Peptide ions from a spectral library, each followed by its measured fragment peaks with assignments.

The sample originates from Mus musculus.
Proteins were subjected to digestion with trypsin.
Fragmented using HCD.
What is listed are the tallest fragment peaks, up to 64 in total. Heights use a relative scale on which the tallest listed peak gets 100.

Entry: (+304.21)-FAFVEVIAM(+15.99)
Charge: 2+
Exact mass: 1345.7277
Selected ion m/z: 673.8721
Product m/z	I(rel)	annotation
120.081	87	Imm-F
136.076	5
147.076	46
165.102	4
166.053	52	y_1
173.092	19	y_2-CH4SO
185.165	3	internal-VI-CO
213.087	4
213.160	3	internal-VI
219.080	3	y_2-H2O
223.071	6
229.118	6	internal-VE
237.090	45	y_2
240.098	7
241.082	19
249.123	6
251.121	7
258.109	36
276.119	3
276.134	6
277.118	13
279.117	3
305.214	7	cleaved tag
332.721	5
341.234	3
350.174	6	y_3
375.203	4
385.233	4
390.303	14
408.158	3
418.299	31
449.754	8
451.320	10
452.283	10	b_1
459.459	3
505.802	3
508.342	3
517.367	50
523.320	14	b_2
642.395	3	a_3
660.404	3
664.436	25
670.389	48	b_3
681.462	4
682.411	3
741.461	4	a_4
764.499	7
765.500	8
769.456	33	b_4
792.493	54
793.497	80
870.506	8	a_5
895.544	4
896.543	5
898.424	5
898.499	100	b_5
923.533	23
924.538	48
969.572	7	a_6
997.567	56	b_6
1043.611	7
1071.611	14
1110.653	7	b_7
1200.648	17
//
Estimated probability: 99%

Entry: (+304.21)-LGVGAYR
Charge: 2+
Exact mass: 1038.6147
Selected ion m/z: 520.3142
Product m/z	I(rel)	annotation
136.076	17	Imm-Y
158.092	8	y_1-NH3
175.119	26	y_1
206.092	4
230.170	5
232.177	2
233.180	3
305.214	4	cleaved tag
316.209	2
321.156	10	y_2-NH3
338.182	2	y_2
376.251	1
390.305	3	a_1
392.193	2	y_3-NH3
406.262	2
407.266	5
418.299	8	b_1
449.214	3	y_4-NH3
451.321	4
466.240	2	y_4
475.321	6	b_2
479.803	2
492.354	2
499.304	3
502.338	2
502.796	1
511.310	5	parent-H2O^2+
511.345	2
546.392	2	a_3
565.310	2	y_5
574.389	6	b_3
589.406	2
592.365	3
605.302	2	y_6-NH3
622.331	11	y_6
631.410	13	b_4
664.477	3
674.454	3	a_5
702.447	27	b_5
723.402	1
735.414	2
792.430	1
807.449	5
810.461	5
837.518	3	a_6
861.461	5
862.461	7
864.472	3
865.517	7	b_6
867.479	2
877.488	5
878.486	56
878.581	5
879.486	100
879.579	5
881.495	32
882.495	41
882.590	3
883.596	4
884.502	30
884.599	5
907.481	5
908.484	9
913.500	2
//
Estimated probability: 99%